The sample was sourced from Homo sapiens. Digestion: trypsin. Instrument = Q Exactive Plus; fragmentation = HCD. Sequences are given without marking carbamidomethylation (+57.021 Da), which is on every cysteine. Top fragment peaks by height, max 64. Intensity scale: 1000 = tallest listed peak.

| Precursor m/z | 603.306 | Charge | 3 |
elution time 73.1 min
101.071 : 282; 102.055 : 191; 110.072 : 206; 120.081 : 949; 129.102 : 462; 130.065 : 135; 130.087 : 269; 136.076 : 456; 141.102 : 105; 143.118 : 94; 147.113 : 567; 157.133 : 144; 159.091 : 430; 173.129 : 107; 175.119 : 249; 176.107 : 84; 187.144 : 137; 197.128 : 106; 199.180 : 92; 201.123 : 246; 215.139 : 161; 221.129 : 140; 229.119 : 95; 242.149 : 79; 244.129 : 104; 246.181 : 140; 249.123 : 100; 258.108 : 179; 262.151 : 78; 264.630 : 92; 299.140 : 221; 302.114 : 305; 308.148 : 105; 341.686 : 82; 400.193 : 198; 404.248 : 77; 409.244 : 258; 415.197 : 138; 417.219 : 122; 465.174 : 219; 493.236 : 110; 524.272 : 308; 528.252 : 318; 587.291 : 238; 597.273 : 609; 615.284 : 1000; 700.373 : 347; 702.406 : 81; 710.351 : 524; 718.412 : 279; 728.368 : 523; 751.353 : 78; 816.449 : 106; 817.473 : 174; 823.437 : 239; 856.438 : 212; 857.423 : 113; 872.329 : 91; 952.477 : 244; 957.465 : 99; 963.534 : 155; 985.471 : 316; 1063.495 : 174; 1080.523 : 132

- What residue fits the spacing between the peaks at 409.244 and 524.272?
  The gap equals 115.028 and corresponds to aspartate (D), which has a residue mass of 115.027.

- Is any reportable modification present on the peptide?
  No, none to report.

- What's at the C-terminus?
  Residue: lysine (K).

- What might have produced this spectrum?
  RNEQSLQEIWDYVK
ID confidence: 99%

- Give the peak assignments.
  b5 (615.284), b5-18 (597.273), y1 (147.113), y5 (710.351), b6 (728.368), y1-18 (129.102), immonium Y (136.076), immonium W (159.091), a6 (700.373), b4 (528.252), b8 (985.471), y4 (524.272), int(WD) (302.114), immonium Q (101.071), y1-17 (130.087), y3 (409.244), int(SL) (201.123), y7 (952.477), y6 (823.437), a5 (587.291), b5-18^2 (299.140), int(WDY) (465.174), b3 (400.193), immonium E (102.055), int(EQ) (258.108), y2 (246.181), int(IWD) (415.197), b8^2 (493.236), int(SL-28) (173.129), b5^2 (308.148), b4^2 (264.630), int(LQ) (242.149)

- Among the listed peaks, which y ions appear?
  y1, y2, y3, y4, y5, y6 and y7.

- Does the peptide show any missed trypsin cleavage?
  1 missed, following R1.

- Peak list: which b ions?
  b3, b4, b5, b6 and b8.

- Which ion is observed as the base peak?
  At m/z 615.284: b5, corresponding to the first 5 residues (RNEQS), charge 1+.